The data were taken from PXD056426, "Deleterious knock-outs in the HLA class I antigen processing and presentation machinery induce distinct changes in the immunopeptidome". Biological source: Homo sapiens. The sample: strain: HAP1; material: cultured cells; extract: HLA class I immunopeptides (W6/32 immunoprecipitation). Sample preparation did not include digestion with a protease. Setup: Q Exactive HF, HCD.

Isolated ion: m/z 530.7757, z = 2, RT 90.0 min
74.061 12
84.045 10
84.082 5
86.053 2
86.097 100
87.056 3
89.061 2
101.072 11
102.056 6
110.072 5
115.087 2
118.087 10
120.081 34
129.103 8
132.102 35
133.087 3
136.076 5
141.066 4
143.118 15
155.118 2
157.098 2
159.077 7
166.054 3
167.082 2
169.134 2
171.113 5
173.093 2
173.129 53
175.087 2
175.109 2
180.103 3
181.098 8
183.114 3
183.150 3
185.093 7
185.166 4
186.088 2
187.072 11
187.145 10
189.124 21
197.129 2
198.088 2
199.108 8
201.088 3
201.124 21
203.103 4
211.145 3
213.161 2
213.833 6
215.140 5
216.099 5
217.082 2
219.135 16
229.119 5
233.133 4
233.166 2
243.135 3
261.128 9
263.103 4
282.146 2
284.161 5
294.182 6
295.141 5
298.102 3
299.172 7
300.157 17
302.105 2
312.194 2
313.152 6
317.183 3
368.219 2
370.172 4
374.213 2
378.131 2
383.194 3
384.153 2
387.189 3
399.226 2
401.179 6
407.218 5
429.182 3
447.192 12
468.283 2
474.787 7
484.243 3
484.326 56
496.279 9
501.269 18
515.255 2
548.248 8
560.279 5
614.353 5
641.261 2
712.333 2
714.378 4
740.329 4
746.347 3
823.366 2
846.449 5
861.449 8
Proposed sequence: GELM(ox)LPSQGL 0.99
Monoisotopic mass: 1059.5270 Da | Mass error: +9.2 ppm | Bond coverage: 7 of 9 | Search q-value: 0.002 | Protein match: Centrosomal protein of 164 kDa (CEP164, Q9UPV0) | Location: 180-189 | Organism: Homo sapiens
Ions assigned: 132.10 -> y1 | 189.12 -> y2 | 317.18 -> y3 | 501.27 -> y5 | 614.35 -> y6 | 187.07 -> b2 | 300.16 -> b3 | 447.19 -> b4 | 560.28 -> b5 | 171.11 -> y2-18 | 299.17 -> y3-18 | 387.19 -> y4-17 | 484.24 -> y5-17 | 282.15 -> b3-18 | 383.19 -> b4-64 | 429.18 -> b4-18 | 496.28 -> b5-64 | 159.08 -> a2 | 295.14 -> int(PSQ-18) | 313.15 -> int(PSQ) | 370.17 -> int(PSQG) | 374.21 -> int(LM(ox)L) | 84.05 -> immonium E-18 | 86.10 -> immonium L/I | 101.07 -> immonium Q | 102.06 -> immonium E